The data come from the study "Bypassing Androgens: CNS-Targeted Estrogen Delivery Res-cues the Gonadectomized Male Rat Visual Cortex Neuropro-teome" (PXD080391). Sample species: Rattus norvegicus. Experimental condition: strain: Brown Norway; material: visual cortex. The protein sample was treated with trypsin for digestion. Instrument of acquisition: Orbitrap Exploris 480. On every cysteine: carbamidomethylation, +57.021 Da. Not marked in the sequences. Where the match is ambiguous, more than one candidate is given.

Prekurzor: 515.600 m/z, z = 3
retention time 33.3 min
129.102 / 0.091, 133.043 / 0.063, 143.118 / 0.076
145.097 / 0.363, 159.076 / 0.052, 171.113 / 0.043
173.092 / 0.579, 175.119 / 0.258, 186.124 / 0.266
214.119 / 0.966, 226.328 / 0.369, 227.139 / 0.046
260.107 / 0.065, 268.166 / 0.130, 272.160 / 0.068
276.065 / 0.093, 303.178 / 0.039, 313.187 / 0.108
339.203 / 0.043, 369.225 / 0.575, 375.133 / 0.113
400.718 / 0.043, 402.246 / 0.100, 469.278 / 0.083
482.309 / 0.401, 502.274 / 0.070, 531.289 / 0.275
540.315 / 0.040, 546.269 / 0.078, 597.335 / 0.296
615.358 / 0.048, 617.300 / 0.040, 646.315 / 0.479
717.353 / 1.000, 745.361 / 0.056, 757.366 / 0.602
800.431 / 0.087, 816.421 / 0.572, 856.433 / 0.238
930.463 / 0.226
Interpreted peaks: 129.102 = y_1-18, 227.139 = y_2-17, 400.718 = y_8(2+), 469.278 = y_5, 540.315 = y_6, 546.269 = b_4, 617.300 = b_5, 745.361 = b_6, 800.431 = y_8
Peptide: YRPEAQPYAPAGPK
Match probability: 0.90
Matched intensity: 6% | Bonds covered: 5 of 13 | Source protein: Tight junction protein ZO-1 (Tjp1, A0A0G2K2P5) | Protein positions: 1170-1183 | Order not fixed by the main ion series: Y1-E4, P7-Y8, P10-K14
Likely co-fragmented peptide: TAVCDIPPR/2 at m/z 514.76, with 173.092 = b_2, 175.119 = y_1, 272.160 = b_3, 369.225 = y_3, 482.309 = y_4, 597.335 = y_5, 757.366 = y_6, 856.433 = y_7